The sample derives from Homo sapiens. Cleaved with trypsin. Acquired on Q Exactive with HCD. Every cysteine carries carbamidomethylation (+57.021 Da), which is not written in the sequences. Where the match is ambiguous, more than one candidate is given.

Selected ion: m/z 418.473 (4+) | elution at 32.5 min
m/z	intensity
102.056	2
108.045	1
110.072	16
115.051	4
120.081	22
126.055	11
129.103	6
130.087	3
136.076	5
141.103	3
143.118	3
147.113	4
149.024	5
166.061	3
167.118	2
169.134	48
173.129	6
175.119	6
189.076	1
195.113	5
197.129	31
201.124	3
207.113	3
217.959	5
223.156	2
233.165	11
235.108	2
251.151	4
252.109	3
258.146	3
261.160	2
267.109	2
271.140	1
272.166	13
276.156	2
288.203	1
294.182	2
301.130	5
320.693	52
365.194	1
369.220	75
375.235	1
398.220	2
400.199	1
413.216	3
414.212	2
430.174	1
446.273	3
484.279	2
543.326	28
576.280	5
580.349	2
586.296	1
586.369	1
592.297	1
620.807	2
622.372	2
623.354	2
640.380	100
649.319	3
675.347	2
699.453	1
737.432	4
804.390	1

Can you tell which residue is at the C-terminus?
Residue: lysine (K).

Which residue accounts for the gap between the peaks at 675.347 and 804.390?
The observed gap, 129.043, agrees with the residue mass of glutamate (E), 129.043.

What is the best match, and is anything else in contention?
LFIHNK(gg)EVYHEK (99%)

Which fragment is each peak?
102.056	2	immonium E
108.045	1	unknown
110.072	16	immonium H
115.051	4	unknown
120.081	22	immonium F
126.055	11	unknown
129.103	6	y1-H2O
130.087	3	y1-NH3
136.076	5	immonium Y
141.103	3	unknown
143.118	3	unknown
147.113	4	y1
149.024	5	unknown
166.061	3	unknown
167.118	2	unknown
169.134	48	unknown
173.129	6	unknown
175.119	6	unknown
189.076	1	unknown
195.113	5	unknown
197.129	31	unknown
201.124	3	unknown
207.113	3	y3++
217.959	5	unknown
223.156	2	unknown
233.165	11	a2
235.108	2	unknown
251.151	4	unknown
252.109	3	unknown
258.146	3	y2-H2O
261.160	2	b2
267.109	2	unknown
271.140	1	unknown
272.166	13	unknown
276.156	2	y2
288.203	1	unknown
294.182	2	unknown
301.130	5	unknown
320.693	52	unknown
365.194	1	unknown
369.220	75	unknown
375.235	1	unknown
398.220	2	unknown
400.199	1	unknown
413.216	3	y3
414.212	2	parent-NH3++++
430.174	1	unknown
446.273	3	unknown
484.279	2	unknown
543.326	28	unknown
576.280	5	y4
580.349	2	unknown
586.296	1	unknown
586.369	1	unknown
592.297	1	unknown
620.807	2	unknown
622.372	2	unknown
623.354	2	unknown
640.380	100	unknown
649.319	3	y9++
675.347	2	y5
699.453	1	unknown
737.432	4	unknown
804.390	1	y6

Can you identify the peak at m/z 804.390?
The m/z 804.390 peak is y6, meaning the last 6 residues (EVYHEK), charge 1+.

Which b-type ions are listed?
b2.

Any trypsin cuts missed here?
It has none.

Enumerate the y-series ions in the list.
y1, y2, y3, y4, y5, y6 and y9.